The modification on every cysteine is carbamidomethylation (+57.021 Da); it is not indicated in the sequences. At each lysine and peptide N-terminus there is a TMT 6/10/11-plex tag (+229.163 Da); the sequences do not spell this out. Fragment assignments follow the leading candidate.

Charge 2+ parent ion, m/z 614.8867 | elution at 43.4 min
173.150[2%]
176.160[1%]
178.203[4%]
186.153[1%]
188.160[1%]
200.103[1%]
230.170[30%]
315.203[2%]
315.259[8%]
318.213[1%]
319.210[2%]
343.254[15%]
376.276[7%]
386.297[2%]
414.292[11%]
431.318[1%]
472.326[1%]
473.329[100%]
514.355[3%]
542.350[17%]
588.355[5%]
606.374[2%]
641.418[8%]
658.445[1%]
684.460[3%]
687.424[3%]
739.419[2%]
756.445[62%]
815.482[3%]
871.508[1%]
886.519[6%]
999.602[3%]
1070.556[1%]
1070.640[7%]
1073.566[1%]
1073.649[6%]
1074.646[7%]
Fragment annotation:
m/z 376.276: y1
m/z 473.329: y2
m/z 588.355: y3
m/z 687.424: y4
m/z 815.482: y5
m/z 886.519: y6
m/z 343.254: b1
m/z 414.292: b2
m/z 542.350: b3
m/z 641.418: b4
m/z 756.445: b5
m/z 739.419: b5-NH3
m/z 315.259: a1
m/z 386.297: a2
m/z 514.355: a3
m/z 606.374: p-NH3^2
m/z 200.103: AQ internal
m/z 230.170: tag ion
ID: LAQVDPK (very high, 99%)
Modified residues: only the fixed ones | Calculated mass: 1227.7593 Da | Backbone bonds with an ion: 6 of 6 | Precursor neutral mass: 1227.759 Da | Stretches of unproven order: none

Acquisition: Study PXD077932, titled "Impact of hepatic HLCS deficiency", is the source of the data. Derived from Mus musculus. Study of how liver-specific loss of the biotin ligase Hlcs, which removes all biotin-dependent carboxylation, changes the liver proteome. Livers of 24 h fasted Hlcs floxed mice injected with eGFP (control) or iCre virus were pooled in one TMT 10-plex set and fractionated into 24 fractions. Experimental condition: run type: fraction series; material: liver; genotype: Hlcs floxed; time: 24 h fasted; tmt mix: eGFP-injected control and iCre-injected Hlcs liver knockout; fraction: 6. The proteins were cleaved with trypsin. Instrument used: Orbitrap Fusion Lumos. Fragmentation used: HCD.